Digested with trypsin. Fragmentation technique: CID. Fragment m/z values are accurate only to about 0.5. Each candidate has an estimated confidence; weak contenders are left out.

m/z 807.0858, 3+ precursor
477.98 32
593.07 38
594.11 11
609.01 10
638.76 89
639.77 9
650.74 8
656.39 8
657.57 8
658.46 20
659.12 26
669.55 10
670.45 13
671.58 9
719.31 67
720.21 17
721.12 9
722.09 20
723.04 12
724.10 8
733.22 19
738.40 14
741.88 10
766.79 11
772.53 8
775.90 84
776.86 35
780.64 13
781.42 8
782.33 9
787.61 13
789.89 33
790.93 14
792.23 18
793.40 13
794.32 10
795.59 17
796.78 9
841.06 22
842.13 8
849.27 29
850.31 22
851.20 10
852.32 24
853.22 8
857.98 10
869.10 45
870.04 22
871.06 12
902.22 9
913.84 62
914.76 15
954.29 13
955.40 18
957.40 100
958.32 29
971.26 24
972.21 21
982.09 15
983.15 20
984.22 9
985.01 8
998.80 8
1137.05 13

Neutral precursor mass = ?
2418.236 Da. Working: subtract the proton mass 1.00728 from the m/z, then multiply by 3.

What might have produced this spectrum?
RDEDLLVLPTDAVLFEDPSFK
Estimated confidence: 99%

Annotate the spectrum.
477.98,y4
593.07,y5
594.11,y5 13C
669.55,b12^2
719.31,b13^2
722.09,y6
733.22,y13^2
775.90,b14^2
789.89,y14^2
849.27,b15^2
869.10,y7
870.04,y7 13C
913.84,b16^2
954.29,b8
971.26,b17^2
1137.05,b20^2

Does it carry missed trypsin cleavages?
The enzyme failed to cut after R1, giving a count of 1.

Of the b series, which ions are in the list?
b8, b12, b13, b14, b15, b16, b17 and b20.

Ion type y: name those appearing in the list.
y4, y5, y6, y7, y13 and y14.